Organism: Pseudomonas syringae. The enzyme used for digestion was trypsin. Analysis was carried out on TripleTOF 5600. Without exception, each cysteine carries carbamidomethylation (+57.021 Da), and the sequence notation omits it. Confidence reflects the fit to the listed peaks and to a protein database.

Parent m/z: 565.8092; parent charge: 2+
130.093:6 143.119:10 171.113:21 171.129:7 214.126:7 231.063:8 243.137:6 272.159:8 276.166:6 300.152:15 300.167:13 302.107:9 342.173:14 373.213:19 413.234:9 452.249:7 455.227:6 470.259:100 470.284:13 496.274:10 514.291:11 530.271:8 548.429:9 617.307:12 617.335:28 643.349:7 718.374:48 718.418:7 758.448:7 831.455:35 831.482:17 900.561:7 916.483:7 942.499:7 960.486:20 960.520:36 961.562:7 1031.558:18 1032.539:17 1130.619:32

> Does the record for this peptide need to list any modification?
None to report.

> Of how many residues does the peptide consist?
Its length is 10 residues.

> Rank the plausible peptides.
VAELTFPPEK
Confidence: secure
Other candidates: none in contention

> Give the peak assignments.
143.119: a2
171.113: b2
243.137: internal-EL
272.159: a3
300.152: b3
300.167: y5-18^2
373.213: y3
413.234: b4
452.249: y4-18
470.259: y4
496.274: b5-18
514.291: b5
617.335: y5
643.349: b6-18
718.374: y6
831.455: y7
942.499: y8-18
960.520: y8
1031.558: y9
1130.619: p

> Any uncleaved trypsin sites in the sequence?
None present.